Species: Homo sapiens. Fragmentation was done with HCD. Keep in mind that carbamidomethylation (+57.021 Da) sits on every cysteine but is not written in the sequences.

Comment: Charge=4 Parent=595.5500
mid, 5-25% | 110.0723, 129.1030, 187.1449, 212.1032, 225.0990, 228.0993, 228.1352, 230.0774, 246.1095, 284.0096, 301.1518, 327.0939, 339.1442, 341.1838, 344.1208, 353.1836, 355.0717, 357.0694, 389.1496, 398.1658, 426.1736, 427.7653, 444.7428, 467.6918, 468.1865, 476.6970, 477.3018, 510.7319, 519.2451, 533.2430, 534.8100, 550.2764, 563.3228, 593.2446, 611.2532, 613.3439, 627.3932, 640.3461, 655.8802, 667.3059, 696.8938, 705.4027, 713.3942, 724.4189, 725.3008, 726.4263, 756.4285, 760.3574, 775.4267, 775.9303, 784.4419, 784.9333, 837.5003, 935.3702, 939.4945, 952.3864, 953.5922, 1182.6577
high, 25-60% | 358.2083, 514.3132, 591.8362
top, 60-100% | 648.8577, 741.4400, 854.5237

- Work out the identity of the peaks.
  110.0723 → H immonium
129.1030 → y1-H2O
212.1032 → int PN
225.0990 → int SH
228.0993 → int SGT-H2O
228.1352 → int LN
230.0774 → int GGD
246.1095 → int SGT
339.1442 → b4
341.1838 → y3-NH3
344.1208 → int NGGD
358.2083 → y3
426.1736 → b5
427.7653 → y7 2+
476.6970 → b11-H2O 2+
477.3018 → y8 2+
514.3132 → y4
533.2430 → b12-H2O 2+
534.8100 → y9 2+
563.3228 → y10 2+
591.8362 → y11 2+
593.2446 → b7-H2O
611.2532 → b7
627.3932 → y5
640.3461 → y12-NH3 2+
648.8577 → y12 2+
696.8938 → y13-NH3 2+
705.4027 → y13 2+
724.4189 → y6-NH3
725.3008 → b8
741.4400 → y6
775.4267 → y15-H2O 2+
775.9303 → y15-NH3 2+
784.4419 → y15 2+
837.5003 → y7-NH3
854.5237 → y7
952.3864 → b11-H2O
953.5922 → y8
1182.6577 → y11

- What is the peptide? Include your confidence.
  GGSHSGQNSGTLNGGDVINLRPNK
How sure: 99%
Could also be: none in contention

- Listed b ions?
  b4, b5, b7 and b8.

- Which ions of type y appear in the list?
  y3, y4, y5, y6, y7, y8, y9, y10, y11, y12, y13 and y15.

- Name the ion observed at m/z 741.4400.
  The annotation at m/z 741.4400 is y6, which stands for the last 6 residues (NLRPNK), charge 1+.